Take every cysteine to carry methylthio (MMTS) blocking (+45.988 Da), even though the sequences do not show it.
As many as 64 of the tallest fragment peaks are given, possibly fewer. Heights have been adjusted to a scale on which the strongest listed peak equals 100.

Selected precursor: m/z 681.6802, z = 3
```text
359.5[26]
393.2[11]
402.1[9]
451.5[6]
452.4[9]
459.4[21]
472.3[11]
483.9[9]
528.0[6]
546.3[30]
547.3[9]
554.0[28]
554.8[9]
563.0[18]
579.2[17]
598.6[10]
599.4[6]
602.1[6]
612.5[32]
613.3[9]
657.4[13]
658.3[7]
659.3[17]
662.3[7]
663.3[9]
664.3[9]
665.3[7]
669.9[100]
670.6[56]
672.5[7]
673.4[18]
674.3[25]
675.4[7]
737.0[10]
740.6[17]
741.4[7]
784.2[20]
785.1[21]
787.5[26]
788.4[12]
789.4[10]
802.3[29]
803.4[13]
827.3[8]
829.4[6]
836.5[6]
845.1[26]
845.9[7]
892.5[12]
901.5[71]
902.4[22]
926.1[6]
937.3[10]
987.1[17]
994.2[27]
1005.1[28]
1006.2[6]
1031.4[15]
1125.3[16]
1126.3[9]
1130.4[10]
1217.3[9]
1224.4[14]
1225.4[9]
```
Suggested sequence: QLIDTFEHSAVQQSGLNR
Confidence in the match: almost certain
Other contenders: none close
PTMs: none | Chemical formula: C87H139N27O30 | Theoretical neutral mass: 2042.0181 Da | Explained intensity: 35% | Cleavages seen: 10 of 17 | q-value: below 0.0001 | Organism: Bemisia tabaci
Peaks accounted for: 402.1 y3, 451.5 y8 2+, 459.4 y4, 546.3 y5, 547.3 y5 M+1, 612.5 b11-H2O 2+, 657.4 y6-NH3, 658.3 y6-NH3 M+1, 663.3 y12 2+, 674.3 y6, 675.4 y6 M+1, 737.0 y13 2+, 740.6 b13-H2O 2+, 787.5 y14 2+, 802.3 y7, 803.4 y7 M+1, 829.4 b7-H2O, 845.1 y15 2+, 901.5 y8 or y16 2+, 926.1 b17-H2O 2+

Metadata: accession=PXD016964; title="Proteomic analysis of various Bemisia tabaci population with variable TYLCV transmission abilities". The sample was sourced from Bemisia tabaci. Sample conditions: material: whole adult insects; medium: cotton seedlings. Protease for the digest: trypsin. Mass spectrometer used: LTQ Orbitrap Velos. Fragment m/z values are accurate only to about 0.5.